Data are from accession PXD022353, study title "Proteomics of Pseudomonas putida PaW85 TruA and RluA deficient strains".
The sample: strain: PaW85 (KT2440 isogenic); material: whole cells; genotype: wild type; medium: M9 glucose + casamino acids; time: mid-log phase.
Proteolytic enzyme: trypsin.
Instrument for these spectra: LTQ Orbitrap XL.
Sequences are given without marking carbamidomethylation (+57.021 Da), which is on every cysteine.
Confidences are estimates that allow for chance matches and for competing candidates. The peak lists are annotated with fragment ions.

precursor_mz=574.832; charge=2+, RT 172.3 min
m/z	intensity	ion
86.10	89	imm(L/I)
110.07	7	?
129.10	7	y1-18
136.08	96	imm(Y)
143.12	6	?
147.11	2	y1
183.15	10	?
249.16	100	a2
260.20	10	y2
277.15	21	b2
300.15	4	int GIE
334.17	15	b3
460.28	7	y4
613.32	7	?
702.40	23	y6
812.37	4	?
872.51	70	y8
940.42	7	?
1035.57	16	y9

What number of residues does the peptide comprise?
10 residues.

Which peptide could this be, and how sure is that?
LYGIEIAELK
Match confidence: high, 99%

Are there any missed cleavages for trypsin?
No missed sites.

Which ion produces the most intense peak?
The peak at m/z 249.16 comes from a2, that is, the first 2 residues (LY), charge 1+, minus CO.